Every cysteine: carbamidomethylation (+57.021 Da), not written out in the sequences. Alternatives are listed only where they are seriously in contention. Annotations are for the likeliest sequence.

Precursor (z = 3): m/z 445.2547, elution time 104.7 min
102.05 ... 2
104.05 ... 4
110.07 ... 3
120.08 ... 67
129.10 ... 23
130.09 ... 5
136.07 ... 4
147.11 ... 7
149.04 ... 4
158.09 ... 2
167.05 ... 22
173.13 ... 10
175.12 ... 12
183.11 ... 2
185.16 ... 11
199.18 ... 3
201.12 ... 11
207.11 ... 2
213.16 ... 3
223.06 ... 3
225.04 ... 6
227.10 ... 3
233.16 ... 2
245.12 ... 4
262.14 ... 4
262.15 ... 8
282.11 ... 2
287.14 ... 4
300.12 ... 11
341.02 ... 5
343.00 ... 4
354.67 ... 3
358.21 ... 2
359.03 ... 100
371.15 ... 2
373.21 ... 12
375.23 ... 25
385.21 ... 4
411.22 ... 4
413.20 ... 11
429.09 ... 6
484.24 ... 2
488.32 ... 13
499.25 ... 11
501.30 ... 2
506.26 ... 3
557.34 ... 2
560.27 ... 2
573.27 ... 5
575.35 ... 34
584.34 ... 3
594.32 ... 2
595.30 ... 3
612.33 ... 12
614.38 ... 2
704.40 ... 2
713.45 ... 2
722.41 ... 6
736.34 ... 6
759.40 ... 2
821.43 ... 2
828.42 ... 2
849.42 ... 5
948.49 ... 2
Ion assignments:
m/z 120.08: Imm-F
m/z 575.35: y5
m/z 375.23: y3
m/z 488.32: y4
m/z 612.33: b6
m/z 175.12: y1
m/z 499.25: b5
m/z 300.12: int PSD
m/z 413.20: int PSDL
m/z 262.15: y2
m/z 722.41: y6
m/z 245.12: y2-17
m/z 584.34: a6
m/z 595.30: b6-17
m/z 158.09: y1-17
m/z 371.15: int APSD
m/z 358.21: y3-17
m/z 560.27: int PSDLF
m/z 594.32: b6-18
m/z 282.11: int PSD-18
m/z 183.11: b2-17
m/z 704.40: y6-18
m/z 828.42: b8-18
m/z 759.40: b7
m/z 557.34: y5-18
Shortlist:
#1 KAPSDLFSIISR [very high]
Modified residues: none
Monoisotopic mass: 1332.7402 Da
Error: +1.6 ppm
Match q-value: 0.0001
Order not fixed by the main ion series: K1-D5

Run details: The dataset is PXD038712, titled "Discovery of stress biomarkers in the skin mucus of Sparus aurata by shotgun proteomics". Sampled organism(s): Sparus aurata. Protease for the digest: trypsin. These spectra were measured on Q Exactive.